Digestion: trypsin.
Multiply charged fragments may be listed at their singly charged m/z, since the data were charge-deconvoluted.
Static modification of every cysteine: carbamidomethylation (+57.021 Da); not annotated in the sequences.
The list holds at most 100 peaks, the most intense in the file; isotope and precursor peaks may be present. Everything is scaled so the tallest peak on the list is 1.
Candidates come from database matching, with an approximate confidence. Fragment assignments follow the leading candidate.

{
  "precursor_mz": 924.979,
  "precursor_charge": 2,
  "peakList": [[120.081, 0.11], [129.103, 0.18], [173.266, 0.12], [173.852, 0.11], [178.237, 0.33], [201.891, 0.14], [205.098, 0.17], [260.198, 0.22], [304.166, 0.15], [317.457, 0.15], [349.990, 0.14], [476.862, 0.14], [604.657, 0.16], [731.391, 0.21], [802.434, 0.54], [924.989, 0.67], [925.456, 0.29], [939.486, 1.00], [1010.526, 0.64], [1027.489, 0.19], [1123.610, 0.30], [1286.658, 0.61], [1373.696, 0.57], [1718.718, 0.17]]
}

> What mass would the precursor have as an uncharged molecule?
M = (m/z − 1.00728) × 2 = 1847.943 Da.

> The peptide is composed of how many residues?
Length: 17 residues.

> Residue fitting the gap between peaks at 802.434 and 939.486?
Observed difference: 137.052. Matching residue: histidine (H). Residue mass: 137.059.

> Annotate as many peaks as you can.
mz,ion
939.486,y8
1010.526,y9
1286.658,y11
1373.696,y12
802.434,y7
1123.610,y10
260.198,y2
731.391,y6
129.103,y1-H2O
205.098,b2
304.166,b3
120.081,imm. F

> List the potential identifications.
FGVTASYLAHADDLQIK
ID confidence: 99%

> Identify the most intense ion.
The peak at m/z 939.486 is assigned to y8, which represents the last 8 residues (HADDLQIK), charge 1+.

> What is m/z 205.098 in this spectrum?
The m/z 205.098 peak is b2, meaning the first 2 residues (FG), charge 1+.